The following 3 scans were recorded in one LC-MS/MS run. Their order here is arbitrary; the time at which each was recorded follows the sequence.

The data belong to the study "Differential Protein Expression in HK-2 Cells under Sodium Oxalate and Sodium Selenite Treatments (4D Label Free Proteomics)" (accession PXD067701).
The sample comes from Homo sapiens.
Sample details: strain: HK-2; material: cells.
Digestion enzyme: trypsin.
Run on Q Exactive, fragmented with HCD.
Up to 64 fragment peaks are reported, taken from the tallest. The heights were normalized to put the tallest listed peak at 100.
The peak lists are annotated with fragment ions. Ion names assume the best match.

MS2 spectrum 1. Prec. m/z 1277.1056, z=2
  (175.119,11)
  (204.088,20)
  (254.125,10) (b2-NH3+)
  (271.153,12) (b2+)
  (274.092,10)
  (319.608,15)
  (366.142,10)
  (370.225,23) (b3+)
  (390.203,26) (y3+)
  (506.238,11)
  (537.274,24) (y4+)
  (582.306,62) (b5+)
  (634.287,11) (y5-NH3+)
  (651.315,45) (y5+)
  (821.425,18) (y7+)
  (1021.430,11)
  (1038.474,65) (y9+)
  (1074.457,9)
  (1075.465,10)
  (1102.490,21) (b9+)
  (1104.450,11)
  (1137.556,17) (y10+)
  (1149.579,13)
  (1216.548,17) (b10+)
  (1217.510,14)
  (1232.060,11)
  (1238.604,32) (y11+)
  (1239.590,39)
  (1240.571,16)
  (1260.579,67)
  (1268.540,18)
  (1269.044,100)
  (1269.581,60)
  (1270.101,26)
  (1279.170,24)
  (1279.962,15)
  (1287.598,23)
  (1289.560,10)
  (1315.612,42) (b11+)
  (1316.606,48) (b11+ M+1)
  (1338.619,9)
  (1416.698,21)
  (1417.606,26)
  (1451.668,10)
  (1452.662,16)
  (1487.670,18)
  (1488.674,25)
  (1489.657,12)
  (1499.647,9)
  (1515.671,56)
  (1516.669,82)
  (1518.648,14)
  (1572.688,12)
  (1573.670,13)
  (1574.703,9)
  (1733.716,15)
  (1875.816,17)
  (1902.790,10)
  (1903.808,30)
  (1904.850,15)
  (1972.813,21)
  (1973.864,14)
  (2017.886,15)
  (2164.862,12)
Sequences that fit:
#1 NRVPDSC[+57.0215]C[+57.0215]INVTVGC[+57.0215]GINFNEK, probability 0.99
Elution time: 52.9 minutes

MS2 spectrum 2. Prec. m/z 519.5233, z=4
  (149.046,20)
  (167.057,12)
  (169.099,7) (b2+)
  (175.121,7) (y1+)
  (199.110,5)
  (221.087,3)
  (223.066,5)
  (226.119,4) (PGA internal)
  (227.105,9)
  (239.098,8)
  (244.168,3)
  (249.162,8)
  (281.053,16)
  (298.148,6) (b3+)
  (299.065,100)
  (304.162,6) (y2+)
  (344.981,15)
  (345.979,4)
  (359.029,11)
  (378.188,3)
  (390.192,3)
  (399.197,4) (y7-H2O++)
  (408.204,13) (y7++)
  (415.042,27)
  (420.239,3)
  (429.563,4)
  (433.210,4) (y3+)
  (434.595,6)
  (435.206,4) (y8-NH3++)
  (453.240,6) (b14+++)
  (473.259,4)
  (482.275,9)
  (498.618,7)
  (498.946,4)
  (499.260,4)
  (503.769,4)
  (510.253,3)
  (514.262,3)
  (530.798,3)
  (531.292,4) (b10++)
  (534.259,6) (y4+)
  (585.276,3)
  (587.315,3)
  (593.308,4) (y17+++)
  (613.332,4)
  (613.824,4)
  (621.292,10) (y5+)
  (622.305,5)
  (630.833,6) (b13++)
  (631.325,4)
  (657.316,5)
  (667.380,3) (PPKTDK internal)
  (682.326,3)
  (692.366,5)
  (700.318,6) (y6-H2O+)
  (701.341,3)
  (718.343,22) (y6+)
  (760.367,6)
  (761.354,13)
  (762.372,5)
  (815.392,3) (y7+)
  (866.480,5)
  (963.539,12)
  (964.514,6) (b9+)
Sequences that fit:
#1 APEPPKTDKPGAAPPSTEER, probability 0.99
Elution time: 15.6 minutes

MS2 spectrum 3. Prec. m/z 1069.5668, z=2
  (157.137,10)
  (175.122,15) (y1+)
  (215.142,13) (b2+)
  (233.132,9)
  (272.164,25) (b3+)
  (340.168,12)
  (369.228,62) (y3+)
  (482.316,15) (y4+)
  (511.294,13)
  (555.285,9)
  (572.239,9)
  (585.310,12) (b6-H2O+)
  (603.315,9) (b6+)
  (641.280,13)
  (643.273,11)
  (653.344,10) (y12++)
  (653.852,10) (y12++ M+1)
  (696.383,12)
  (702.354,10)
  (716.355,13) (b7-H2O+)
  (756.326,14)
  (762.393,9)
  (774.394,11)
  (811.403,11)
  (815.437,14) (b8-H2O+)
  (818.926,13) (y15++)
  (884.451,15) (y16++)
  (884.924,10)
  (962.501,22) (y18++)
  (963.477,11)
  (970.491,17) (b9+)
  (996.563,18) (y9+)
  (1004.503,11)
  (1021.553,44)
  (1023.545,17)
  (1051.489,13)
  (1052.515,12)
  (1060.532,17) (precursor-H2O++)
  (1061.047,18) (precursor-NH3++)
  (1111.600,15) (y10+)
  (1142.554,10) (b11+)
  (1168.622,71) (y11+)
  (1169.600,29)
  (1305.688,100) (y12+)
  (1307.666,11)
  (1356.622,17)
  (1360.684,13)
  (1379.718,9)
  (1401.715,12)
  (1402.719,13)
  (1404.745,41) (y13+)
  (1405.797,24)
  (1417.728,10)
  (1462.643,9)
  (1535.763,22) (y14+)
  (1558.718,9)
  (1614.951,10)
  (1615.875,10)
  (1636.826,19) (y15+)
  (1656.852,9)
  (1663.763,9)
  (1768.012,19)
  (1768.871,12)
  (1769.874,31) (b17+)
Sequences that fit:
#1 TIGVMTMVHGDNMGLVLPPR, probability 0.99
Elution time: 99.0 minutes